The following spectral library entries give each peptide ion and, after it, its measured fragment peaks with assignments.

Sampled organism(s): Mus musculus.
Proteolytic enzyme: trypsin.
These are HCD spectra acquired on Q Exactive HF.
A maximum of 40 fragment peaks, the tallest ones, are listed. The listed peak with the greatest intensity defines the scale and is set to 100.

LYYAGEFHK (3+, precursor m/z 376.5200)
120.081 7 (immonium F)
129.102 3 (y1-H2O)
130.086 2 (y1-NH3)
136.075 100 (immonium Y)
147.044 1
147.112 3 (y1)
156.076 4
175.118 2
207.112 10 (internal YA-CO)
209.103 1
235.106 2 (internal YA)
249.159 9 (a2)
257.139 2 (internal FH-CO)
258.108 2 (internal AGE)
266.160 6 (y2-H2O)
268.107 1
277.154 2 (b2)
284.171 9 (y2)
285.134 6 (internal FH)
299.138 13 (internal YY-CO)
303.143 1
327.133 2 (internal YY)
431.238 4 (y3)
443.202 2
471.196 2 (internal GEFH)
489.208 1
514.239 4
542.232 4
560.245 2
599.290 1 (y5-H2O)
617.302 8 (y5)
670.327 2 (y6-H2O)
688.338 12 (y6)
851.403 2 (y7)
Reliability: 99%

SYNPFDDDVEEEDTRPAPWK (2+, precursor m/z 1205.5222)
120.080 19 (immonium F)
129.102 29 (y1-H2O)
130.086 10 (y1-NH3)
136.075 8 (immonium Y)
138.055 8
147.112 12 (y1)
175.118 10
200.103 17
217.132 25 (internal PF-CO)
223.107 71 (a2)
245.127 7 (internal PF)
251.102 35 (b2)
304.976 33
360.154 36 (internal PFD)
365.142 22 (b3)
430.246 40 (y3)
474.197 9 (internal NPFD)
475.180 34 (internal PFDD)
590.206 49 (internal PFDDD)
598.330 18 (y5)
704.251 7
855.481 100 (y7)
888.902 11
970.503 23 (y8)
974.929 8 (y16^2+)
1014.445 20 (y17-H2O^2+)
1023.453 63 (y17^2+)
1080.457 10 (y18^2+)
1080.984 10
1099.550 9 (y9)
1100.529 7
1228.592 35 (y10)
1229.561 10
1339.635 11 (y11-H2O)
1357.626 59 (y11)
1456.689 28 (y12)
1571.713 27 (y13)
1686.736 27 (y14)
1801.770 19 (y15)
2045.885 20 (y17)
Reliability: 99%

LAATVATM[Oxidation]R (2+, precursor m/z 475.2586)
120.081 24
126.092 10
129.102 100
130.087 8
138.598 6
141.101 7
143.118 6
147.112 12
157.133 30 (a2)
169.133 10
175.118 66 (y1)
176.049 5
185.128 38 (b2)
201.097 8
201.122 7
223.180 22
247.116 7
256.165 6 (b3)
268.162 7
285.160 5
304.950 6
430.236 11
458.253 6
484.186 5
494.234 8 (y4)
507.688 7
593.305 8 (y5)
674.913 6
694.360 7 (y6)
701.394 9 (y7-CH4SO)
752.354 6
765.392 10 (y7)
772.404 6
876.716 6
Reliability: 99%

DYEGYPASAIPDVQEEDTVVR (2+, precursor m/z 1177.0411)
120.080 4
129.101 6
136.075 13 (immonium Y)
147.112 5
169.097 3 (internal PA)
173.127 3
175.118 12 (y1)
213.086 3 (internal PD)
227.137 4
244.164 12
251.102 17 (a2)
256.127 8 (internal PAS)
260.195 3
279.098 14 (b2)
304.979 7
309.154 4
327.165 28 (internal PASA)
340.222 4
369.142 4
408.139 4 (b3)
412.254 8
440.251 14 (internal PASAI)
458.260 5
465.162 15 (b4)
474.303 11 (y4)
526.180 9
600.230 8 (a5)
628.221 8 (b5)
916.948 4
975.465 4 (y8)
1071.597 4
1074.536 11 (y9)
1238.492 4
1286.620 100 (y11)
1288.590 3
1399.688 13 (y12)
1470.711 9
1557.762 10 (y14)
1695.750 8
1725.867 39 (y16)
Reliability: 99%